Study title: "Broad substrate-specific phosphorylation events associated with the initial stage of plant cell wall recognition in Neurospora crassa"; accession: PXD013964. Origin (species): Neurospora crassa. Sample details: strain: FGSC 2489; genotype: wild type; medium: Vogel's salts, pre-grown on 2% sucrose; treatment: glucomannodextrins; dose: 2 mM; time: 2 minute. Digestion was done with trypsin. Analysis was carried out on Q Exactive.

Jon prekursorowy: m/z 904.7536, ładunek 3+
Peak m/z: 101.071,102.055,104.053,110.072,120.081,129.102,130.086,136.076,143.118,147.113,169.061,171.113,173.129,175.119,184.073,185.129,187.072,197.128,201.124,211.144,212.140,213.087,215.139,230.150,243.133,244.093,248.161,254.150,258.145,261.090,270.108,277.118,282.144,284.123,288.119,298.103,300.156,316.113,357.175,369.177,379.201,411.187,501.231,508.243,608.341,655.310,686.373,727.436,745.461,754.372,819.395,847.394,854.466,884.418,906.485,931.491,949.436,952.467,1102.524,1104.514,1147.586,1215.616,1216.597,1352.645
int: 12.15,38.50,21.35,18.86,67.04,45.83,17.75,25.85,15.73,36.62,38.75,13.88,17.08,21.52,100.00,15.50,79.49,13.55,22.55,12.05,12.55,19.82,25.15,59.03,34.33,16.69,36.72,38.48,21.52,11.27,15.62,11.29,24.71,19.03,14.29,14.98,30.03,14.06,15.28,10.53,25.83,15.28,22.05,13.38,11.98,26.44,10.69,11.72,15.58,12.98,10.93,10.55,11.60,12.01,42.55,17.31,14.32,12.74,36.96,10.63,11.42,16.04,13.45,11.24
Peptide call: EGLEGETVMEGVEHLGQYVFEMTK
Certainty: confident, 99%
Mods: none; Formula: C118H182N28O41S2; Calculated mass: 2711.2459 Da; Error: -2.5 ppm; Explained intensity: 66%; Source protein: Pre-mRNA-splicing factor (NCU07866, Q7SBU3); Location: 1361-1384; Precursor neutral mass: 2711.239 Da
Interpreted peaks: immonium Q = 101.071, a(1) = 102.055, immonium M = 104.053, immonium H = 110.072, immonium F = 120.081, y(1)-H2O = 129.102, y(1)-NH3 = 130.086, immonium Y = 136.076, internal-GL-CO = 143.118, y(1) = 147.113, b(2)-H2O = 169.061, internal-GL = 171.113, internal-TV-CO = 173.129, b(2) = 187.072, internal-TV = 201.124, internal-LE-CO = 215.139, y(2)-H2O = 230.150, internal-LE = 243.133, y(2) = 248.161, internal-ME = 261.090, internal-GET-H2O = 270.108, internal-FE = 277.118, b(3)-H2O = 282.144, internal-GET = 288.119, internal-EGE-H2O = 298.103, b(3) = 300.156, internal-EGE = 316.113, internal-GLEG = 357.175, y(6)-NH3 2+ = 369.177, y(3) = 379.201, b(4)-H2O = 411.187, y(4) = 508.243, y(5) = 655.310, y(6) = 754.372, y(14) 2+ = 819.395, y(16) 2+ = 949.436, y(9) = 1102.524, y(10) = 1215.616, y(11) = 1352.645